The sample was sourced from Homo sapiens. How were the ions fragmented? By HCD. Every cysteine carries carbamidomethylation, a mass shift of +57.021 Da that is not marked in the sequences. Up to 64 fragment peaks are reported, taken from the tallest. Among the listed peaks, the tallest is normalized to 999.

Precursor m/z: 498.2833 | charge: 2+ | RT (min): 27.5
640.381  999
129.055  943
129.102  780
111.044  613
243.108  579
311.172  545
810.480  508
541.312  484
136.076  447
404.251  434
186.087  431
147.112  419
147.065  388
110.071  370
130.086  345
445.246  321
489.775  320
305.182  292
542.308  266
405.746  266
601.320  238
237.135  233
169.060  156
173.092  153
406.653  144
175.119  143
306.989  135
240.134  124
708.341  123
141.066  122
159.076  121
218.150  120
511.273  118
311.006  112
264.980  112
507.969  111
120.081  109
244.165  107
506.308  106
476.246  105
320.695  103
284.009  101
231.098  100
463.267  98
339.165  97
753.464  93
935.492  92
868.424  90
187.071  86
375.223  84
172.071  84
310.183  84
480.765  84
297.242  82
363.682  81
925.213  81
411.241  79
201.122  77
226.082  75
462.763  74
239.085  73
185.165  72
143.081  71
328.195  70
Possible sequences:
1. ANGIVHVSAK (0.99)
Mods: none
Molecular formula: C43H74N14O13
Calculated monoisotopic mass: 994.5560 Da
Matched intensity: 52%
Peak annotations:
m/z 147.112: y1+ +K
m/z 218.150: y2+ +A
m/z 305.182: y3+ +S
m/z 404.251: y4+ +V
m/z 541.312: y5+ +H
m/z 640.381: y6+ +V
m/z 320.695: y6++
m/z 753.464: y7+ +I
m/z 810.480: y8+ +G
m/z 405.746: y8++
m/z 462.763: y9++ +N
m/z 186.087: b2+ +AN
m/z 243.108: b3+ +G
m/z 129.102: y1-H2O+
m/z 130.086: y1-NH3+
m/z 201.122: y2-NH3+
m/z 169.060: b2-NH3+
m/z 226.082: b3-NH3+
m/z 339.165: b4-NH3+
m/z 489.775: p-NH3++
m/z 141.066: SA-H2O internal
m/z 159.076: SA internal
m/z 172.071: NG internal
m/z 237.135: VH internal
m/z 110.071: immonium H